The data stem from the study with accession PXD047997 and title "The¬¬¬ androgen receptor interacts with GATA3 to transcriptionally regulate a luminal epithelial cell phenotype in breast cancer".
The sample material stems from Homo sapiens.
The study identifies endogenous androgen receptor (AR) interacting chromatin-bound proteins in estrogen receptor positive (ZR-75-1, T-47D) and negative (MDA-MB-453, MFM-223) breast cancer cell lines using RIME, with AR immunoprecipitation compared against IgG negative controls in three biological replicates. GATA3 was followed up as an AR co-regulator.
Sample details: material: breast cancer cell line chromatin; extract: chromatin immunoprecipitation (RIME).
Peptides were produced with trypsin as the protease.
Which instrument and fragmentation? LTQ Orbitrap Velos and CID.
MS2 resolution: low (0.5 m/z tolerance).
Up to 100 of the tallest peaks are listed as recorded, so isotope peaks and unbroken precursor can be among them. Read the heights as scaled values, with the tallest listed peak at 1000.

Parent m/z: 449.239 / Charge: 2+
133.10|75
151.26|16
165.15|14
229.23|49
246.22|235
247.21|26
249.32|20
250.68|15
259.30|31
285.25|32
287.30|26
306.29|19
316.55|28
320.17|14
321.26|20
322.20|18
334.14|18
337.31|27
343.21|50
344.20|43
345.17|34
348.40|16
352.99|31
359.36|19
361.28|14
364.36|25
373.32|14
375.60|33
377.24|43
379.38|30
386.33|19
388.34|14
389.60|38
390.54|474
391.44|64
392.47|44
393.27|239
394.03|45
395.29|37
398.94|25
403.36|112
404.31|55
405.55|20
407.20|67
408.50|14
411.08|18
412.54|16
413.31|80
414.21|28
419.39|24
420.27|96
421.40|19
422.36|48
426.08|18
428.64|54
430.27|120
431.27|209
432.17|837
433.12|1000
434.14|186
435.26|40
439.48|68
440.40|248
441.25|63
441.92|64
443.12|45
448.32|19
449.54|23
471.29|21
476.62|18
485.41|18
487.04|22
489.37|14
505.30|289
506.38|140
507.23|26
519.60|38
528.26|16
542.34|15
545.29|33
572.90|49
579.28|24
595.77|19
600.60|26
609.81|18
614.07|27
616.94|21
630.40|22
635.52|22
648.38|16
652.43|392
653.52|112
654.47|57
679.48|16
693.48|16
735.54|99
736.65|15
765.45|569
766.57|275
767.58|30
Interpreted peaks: {"765.45": "b6+", "652.43": "b5+", "505.30": "b4+", "766.57": "b6+ isotope", "440.40": "prec-H2O++", "393.27": "y3+", "246.22": "y2+", "506.38": "y4+", "653.52": "b5+ isotope", "133.10": "y1+", "507.23": "y4+ isotope"}
Top candidate: YVELFLN (0.95)
PTMs: none; Molecular formula: C44H64N8O12; Theoretical neutral mass: 896.4644 Da; Bond coverage: 4 of 6; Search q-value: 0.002; Neutral mass: 896.463 Da; Cleavage: one end was not made by the enzyme; Residues whose order the peaks leave open: Y1-E3